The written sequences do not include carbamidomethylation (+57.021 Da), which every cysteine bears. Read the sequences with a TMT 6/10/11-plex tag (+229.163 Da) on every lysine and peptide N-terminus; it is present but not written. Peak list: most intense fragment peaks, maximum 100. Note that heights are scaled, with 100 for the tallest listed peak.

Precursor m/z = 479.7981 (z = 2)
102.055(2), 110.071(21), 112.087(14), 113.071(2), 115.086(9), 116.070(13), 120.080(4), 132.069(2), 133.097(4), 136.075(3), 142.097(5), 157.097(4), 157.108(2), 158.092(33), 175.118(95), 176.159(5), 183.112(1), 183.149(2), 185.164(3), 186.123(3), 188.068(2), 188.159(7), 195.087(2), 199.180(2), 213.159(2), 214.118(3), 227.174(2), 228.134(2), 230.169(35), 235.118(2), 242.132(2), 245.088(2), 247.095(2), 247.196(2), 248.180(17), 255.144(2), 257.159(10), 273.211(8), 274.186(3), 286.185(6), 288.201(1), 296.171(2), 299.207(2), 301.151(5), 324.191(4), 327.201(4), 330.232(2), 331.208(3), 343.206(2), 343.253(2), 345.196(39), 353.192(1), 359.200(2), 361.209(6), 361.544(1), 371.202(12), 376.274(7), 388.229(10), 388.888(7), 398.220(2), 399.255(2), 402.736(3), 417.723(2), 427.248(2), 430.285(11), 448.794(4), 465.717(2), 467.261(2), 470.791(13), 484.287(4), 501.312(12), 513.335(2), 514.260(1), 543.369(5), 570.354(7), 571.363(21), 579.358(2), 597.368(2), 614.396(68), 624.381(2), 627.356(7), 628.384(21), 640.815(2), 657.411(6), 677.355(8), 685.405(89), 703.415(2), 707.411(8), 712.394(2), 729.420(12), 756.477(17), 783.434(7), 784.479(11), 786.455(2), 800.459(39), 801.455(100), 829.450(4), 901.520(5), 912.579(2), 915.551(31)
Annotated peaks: 112.087: immonium R-NH3; 157.097: internal GV; 157.108: y1-H2O; 158.092: y1-NH3; 175.118: y1; 199.180: internal IL-CO; 214.118: internal GGV; 227.174: internal IL; 228.134: internal LGG; 230.169: cleaved tag; 257.159: y2-NH3; 274.186: y2; 327.201: internal LGGV; 331.208: y3; 345.196: b1; 371.202: y4-NH3; 388.229: y4; 430.285: a2; 470.791: parent-H2O++; 484.287: y5-NH3; 501.312: y5; 543.369: a3; 571.363: b3; 597.368: y6-NH3; 614.396: y6; 628.384: b4; 657.411: a5; 685.405: b5; 756.477: a6; 784.479: b6
Plausible peptides:
#1 DILGGVR: 99%
Elemental formula: C39[13C]4H76N11[15N]O12
Theoretical neutral mass: 957.5810 Da
Precursor mass error: +0.7 ppm
Intensity explained: 56%
Bond coverage: 6 of 6
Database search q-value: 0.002
Protein: GMP reductase (NEMVEDRAFT_v1g111108, A7SAK8)
Protein positions: 22-28
Neutral mass: 957.582 Da
Residues whose order the peaks leave open: none

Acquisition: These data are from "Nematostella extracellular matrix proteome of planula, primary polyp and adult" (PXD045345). This sample is of Nematostella vectensis origin. Conditions of this sample: material: decellularized mesoglea (extracellular matrix). Proteolytic enzyme: trypsin. Data acquired on Q Exactive.